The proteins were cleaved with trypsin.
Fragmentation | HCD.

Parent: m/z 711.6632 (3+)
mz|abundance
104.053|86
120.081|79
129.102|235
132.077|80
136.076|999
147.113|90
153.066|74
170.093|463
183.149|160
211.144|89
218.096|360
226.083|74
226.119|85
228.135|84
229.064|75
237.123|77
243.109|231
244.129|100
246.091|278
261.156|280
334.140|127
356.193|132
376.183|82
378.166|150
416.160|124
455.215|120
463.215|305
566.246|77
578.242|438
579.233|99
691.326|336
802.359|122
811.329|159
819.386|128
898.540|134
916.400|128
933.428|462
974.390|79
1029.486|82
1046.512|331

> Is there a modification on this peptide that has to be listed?
No modifications to list.

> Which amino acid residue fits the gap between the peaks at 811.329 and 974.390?
The gap is 163.061, which matches tyrosine (Y), residue mass 163.063.

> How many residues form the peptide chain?
It contains 18 residues.

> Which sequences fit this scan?
  NMSTYVDYIINQIDSDNK | 0.99

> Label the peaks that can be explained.
104.053: imm. M; 129.102: y(1)-H2O; 136.076: imm. Y; 147.113: y(1); 218.096: a(2); 228.135: internal-IN; 229.064: b(2)-NH3; 243.109: internal-NQ; 244.129: y(2)-NH3; 246.091: b(2); 261.156: y(2); 356.193: internal-INQ; 376.183: y(3); 378.166: internal-YVD; 416.160: b(4)-H2O; 463.215: y(4); 578.242: y(5); 691.326: y(6); 802.359: y(7)-NH3; 811.329: b(7); 819.386: y(7); 916.400: y(8)-NH3; 933.428: y(8); 974.390: b(8); 1029.486: y(9)-NH3; 1046.512: y(9)

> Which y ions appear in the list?
y1, y2, y3, y4, y5, y6, y7, y8 and y9.